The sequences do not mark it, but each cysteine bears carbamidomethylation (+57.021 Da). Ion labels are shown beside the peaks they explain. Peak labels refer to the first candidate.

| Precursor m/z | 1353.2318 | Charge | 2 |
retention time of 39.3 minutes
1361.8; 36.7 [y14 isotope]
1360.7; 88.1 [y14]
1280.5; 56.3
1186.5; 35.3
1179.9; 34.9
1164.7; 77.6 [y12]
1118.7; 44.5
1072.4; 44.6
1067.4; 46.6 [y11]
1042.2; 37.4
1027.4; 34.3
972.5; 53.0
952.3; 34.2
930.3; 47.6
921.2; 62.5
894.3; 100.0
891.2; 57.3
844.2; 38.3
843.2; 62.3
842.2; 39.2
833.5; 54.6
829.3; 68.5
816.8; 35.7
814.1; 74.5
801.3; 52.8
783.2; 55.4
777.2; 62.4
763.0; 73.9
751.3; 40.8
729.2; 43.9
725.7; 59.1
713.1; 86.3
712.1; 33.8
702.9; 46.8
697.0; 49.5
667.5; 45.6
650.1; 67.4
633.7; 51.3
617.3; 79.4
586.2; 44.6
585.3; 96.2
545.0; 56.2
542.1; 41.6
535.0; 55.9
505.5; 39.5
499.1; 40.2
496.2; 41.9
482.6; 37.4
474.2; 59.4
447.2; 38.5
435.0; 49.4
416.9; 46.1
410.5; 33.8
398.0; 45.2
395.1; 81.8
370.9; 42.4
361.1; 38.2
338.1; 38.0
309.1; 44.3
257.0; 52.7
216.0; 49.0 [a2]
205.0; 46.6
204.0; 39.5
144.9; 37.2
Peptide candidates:
  QDNVETEATMLIPVPSPIGGVIVIGR: tentative, 60%
  another sequence or form: tentative, 40%
Neutral mass: 2704.449 Da

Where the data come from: Species in the dataset: Drosophila melanogaster and Homo sapiens. Protease used: trypsin. Mass spectrometer used: Orbitrap Fusion. Expect fragment mass errors of up to 0.5 m/z.